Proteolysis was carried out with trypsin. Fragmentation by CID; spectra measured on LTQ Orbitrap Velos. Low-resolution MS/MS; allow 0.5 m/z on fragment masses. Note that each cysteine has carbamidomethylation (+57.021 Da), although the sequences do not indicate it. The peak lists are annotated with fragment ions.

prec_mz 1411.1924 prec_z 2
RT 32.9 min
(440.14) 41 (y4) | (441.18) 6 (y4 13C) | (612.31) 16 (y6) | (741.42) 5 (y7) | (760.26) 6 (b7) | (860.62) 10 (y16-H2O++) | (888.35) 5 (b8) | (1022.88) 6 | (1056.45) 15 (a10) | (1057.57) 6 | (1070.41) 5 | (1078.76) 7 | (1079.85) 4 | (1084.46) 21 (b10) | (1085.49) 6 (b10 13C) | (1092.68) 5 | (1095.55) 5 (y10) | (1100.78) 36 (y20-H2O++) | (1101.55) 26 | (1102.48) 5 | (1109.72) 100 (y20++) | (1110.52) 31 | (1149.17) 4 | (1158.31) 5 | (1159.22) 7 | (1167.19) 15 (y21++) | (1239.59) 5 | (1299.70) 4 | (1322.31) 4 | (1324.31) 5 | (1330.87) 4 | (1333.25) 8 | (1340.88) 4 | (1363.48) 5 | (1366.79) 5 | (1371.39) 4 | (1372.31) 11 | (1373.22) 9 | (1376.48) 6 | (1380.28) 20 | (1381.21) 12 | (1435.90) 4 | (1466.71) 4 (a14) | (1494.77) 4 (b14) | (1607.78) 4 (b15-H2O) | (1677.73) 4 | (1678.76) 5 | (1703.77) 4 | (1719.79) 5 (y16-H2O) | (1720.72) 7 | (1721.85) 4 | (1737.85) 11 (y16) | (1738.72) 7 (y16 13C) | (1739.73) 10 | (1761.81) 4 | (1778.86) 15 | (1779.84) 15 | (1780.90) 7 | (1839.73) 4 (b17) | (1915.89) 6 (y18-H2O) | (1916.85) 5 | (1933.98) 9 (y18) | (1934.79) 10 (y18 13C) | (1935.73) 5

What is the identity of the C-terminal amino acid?
R (arginine).

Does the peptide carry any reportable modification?
The answer is no.

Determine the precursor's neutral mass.
It comes to 2820.370 Da, via (m/z − 1.00728) × 2.

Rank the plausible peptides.
1. SGQSEDRQPVPGQQMTLKIEGDHGAR (confidence 0.99)

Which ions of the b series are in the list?
b7, b8, b10, b14 and b17.

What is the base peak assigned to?
m/z 1109.72 is assigned as y20++, that is, the last 20 residues (RQPVPGQQMTLKIEGDHGAR), charge 2+.